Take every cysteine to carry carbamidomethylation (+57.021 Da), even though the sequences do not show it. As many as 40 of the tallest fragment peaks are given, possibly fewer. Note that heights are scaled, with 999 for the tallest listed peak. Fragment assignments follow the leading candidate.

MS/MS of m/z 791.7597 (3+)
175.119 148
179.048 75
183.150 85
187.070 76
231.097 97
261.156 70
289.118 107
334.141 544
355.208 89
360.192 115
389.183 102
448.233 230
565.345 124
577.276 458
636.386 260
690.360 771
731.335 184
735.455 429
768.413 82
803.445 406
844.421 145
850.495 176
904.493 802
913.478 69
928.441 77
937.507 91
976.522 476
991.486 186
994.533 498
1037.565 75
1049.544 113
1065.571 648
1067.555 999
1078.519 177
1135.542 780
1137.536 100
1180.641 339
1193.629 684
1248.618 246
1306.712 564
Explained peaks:
- 175.119: y1 +R
- 448.233: y3 +LC
- 577.276: y4 +E
- 690.360: y5 +L
- 803.445: y6 +I
- 904.493: y7 +T
- 1067.555: y8 +Y
- 1180.641: y9 +L
- 355.208: b3 +[+27.9949]-IGR
- 565.345: b5 +PI
- 636.386: b6 +A
- 735.455: b7 +V
- 937.507: b9 +DS
- 994.533: b10 +G
- 1065.571: b11 +A
- 1193.629: b12 +Q
- 1306.712: b13 +L
- 1049.544: y8-H2O
- 976.522: b10-H2O
First choice: [+27.9949]-IGRPIAVDSGAQLYTILELCR (very likely)
PTMs: formylation on the N-terminus | Elemental formula: C104H173N29O32S | Precursor error: +2.1 ppm | Intensity explained: 69% | Bond coverage: 15 of 20 | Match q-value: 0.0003 | Source protein: Phragmoplastin DRP1C (DRP1C, Q8LF21) | Position in protein: 321-341 | Species: Arabidopsis thaliana | Order not fixed by the main ion series: I1-R3, P4-I5, D8-S9, L19-C20

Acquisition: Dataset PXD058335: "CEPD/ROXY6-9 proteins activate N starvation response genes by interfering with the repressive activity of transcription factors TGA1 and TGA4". Sample from Arabidopsis thaliana. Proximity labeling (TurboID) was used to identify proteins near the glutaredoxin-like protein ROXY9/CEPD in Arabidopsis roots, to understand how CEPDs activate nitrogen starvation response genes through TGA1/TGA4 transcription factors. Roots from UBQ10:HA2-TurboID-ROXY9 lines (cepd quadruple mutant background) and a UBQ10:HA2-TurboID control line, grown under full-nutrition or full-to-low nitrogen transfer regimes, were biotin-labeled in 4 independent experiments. Recorded for this sample: strain: Col-0; material: root; treatment: biotin 150 µM, 1 h; extract: streptavidin pull-down of biotinylated proteins. Proteins were cut into peptides with trypsin. Instrument = Q Exactive HF. Fragment m/z values are singly charged equivalents where a charge could be assigned, and as recorded otherwise.